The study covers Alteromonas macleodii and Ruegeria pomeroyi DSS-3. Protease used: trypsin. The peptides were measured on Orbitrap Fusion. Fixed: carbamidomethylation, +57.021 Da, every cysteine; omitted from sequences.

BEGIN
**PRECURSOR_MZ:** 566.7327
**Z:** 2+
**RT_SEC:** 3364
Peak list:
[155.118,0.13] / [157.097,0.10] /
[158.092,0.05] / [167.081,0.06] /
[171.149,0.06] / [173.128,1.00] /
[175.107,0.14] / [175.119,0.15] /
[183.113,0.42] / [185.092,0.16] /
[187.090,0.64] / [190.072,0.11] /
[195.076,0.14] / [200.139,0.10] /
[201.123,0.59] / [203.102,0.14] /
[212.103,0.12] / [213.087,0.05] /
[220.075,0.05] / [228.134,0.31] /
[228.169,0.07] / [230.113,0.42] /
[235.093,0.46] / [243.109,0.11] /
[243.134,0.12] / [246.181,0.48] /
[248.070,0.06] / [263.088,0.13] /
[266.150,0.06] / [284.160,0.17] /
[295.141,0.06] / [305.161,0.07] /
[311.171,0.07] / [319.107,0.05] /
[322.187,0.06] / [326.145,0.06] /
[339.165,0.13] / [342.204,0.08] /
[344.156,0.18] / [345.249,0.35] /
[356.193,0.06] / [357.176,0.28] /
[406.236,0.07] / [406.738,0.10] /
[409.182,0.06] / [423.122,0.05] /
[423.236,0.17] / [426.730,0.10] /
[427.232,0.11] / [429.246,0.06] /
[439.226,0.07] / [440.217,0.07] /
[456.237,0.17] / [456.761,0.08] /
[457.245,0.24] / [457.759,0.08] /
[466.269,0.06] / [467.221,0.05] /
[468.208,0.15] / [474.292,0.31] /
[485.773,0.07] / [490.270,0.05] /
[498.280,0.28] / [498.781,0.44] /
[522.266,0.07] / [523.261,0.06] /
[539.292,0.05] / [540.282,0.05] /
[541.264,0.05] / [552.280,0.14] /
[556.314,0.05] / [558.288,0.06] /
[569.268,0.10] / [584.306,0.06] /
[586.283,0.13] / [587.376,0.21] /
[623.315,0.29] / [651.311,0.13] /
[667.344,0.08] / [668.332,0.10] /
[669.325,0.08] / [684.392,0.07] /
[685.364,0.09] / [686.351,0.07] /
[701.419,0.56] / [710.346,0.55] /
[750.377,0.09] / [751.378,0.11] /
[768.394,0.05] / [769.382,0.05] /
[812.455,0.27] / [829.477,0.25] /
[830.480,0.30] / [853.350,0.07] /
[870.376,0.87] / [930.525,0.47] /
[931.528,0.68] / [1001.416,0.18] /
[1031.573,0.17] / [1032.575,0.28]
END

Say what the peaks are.
175.12 y1 +R; 322.19 y2 +F; 423.24 y3 +T; 552.28 y4 +E; 623.32 y5 +A; 710.35 y6 +S; 870.38 y7 +C; 1001.42 y8 +M; 263.09 b2 +MM; 423.12 b3 +C; 158.09 y1-17; 305.16 y2-17; 853.35 y7-17; 235.09 a2

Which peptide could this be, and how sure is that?
* MMCSAETFR (99%)
Probable second peptide in the scan: VTTQNLEVVK [z=2] - 201.12 b2; 246.18 y2; 345.25 y3; 474.29 y4; 587.38 y5; 701.42 y6; 829.48 y7; 930.53 y8; 1031.57 y9